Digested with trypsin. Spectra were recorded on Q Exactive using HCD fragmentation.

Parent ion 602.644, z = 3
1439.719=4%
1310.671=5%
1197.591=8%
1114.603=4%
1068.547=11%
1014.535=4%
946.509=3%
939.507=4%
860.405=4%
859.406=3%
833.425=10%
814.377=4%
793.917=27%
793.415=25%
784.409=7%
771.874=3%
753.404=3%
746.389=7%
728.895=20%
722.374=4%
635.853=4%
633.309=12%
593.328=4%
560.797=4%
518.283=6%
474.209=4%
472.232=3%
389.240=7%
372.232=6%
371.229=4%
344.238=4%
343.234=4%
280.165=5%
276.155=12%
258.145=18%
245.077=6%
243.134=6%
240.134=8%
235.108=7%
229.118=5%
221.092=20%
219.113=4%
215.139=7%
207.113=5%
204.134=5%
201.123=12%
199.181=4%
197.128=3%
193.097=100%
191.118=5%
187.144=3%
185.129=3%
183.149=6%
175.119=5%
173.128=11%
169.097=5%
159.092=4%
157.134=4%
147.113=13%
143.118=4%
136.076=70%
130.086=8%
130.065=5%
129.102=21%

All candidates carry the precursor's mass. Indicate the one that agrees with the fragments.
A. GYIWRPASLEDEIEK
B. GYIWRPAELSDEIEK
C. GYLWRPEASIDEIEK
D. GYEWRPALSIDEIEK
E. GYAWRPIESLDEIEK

Final answer: D, GYEWRPALSIDEIEK.

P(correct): 0.99
Assignments: 147.113 y1 | 276.155 y2 | 389.240 y3 | 518.283 y4 | 633.309 y5 | 746.389 y6 | 833.425 y7 | 946.509 y8 | 1114.603 y10 | 635.853 y11++ | 728.895 y12++ | 793.415 y13++ | 221.092 b2 | 860.405 b7 | 129.102 y1-H2O | 130.086 y1-NH3 | 258.145 y2-H2O | 371.229 y3-H2O | 784.409 y13-H2O++ | 193.097 a2 | 157.134 int AL-CO | 169.097 int PA | 173.128 int LS-CO | 185.129 int AL | 201.123 int LS | 215.139 int EI-CO | 229.118 int ID | 243.134 int EI | 245.077 int DE | 472.232 int EWR | 136.076 immonium Y | 159.092 immonium W | 793.917 y13++ isotope